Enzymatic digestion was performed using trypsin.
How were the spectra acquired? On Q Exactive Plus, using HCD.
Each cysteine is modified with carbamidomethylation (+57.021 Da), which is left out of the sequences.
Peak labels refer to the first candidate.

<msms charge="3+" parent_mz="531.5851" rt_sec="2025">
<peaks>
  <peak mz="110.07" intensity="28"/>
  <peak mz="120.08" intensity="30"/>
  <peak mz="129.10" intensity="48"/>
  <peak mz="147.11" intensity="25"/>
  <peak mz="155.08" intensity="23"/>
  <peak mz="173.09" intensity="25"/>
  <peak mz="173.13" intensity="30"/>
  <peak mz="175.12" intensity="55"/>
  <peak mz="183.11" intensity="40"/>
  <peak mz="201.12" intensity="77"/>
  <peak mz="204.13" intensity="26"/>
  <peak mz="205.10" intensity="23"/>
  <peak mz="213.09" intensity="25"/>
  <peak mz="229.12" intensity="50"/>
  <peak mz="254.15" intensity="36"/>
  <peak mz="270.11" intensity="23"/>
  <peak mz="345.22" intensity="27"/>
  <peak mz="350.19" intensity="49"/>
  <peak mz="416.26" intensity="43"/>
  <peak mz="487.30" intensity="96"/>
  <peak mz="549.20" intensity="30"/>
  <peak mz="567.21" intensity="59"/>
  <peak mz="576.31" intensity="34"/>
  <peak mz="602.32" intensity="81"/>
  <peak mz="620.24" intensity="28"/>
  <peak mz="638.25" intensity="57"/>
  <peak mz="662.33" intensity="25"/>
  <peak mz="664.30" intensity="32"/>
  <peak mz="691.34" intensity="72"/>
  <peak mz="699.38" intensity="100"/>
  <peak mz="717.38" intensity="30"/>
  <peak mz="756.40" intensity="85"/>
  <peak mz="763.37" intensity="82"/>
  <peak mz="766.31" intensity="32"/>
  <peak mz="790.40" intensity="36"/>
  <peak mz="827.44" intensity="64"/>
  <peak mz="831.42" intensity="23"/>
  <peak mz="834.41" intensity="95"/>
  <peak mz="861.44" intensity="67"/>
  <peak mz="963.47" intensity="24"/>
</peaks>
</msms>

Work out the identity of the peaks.
ion	m/z
y1	175.12
y3	345.22
y4	416.26
y5	487.30
y6	602.32
y7	699.38
y7²⁺	350.19
y8	756.40
y9	827.44
b5	567.21
b6	638.25
b7	766.31
b5-H2O	549.20
b6-H2O	620.24
int(GP)	155.08
int(PD)	213.09
int(GPD)	270.11
immonium H	110.07

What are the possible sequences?
EHGNEAQAGPDAALGR, 99%

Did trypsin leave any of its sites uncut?
Missed cleavages: none.

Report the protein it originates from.
3'(2'),5'-bisphosphate nucleotidase 1 (Bpnt1, A0A1B0GRV0), residues 167 to 182.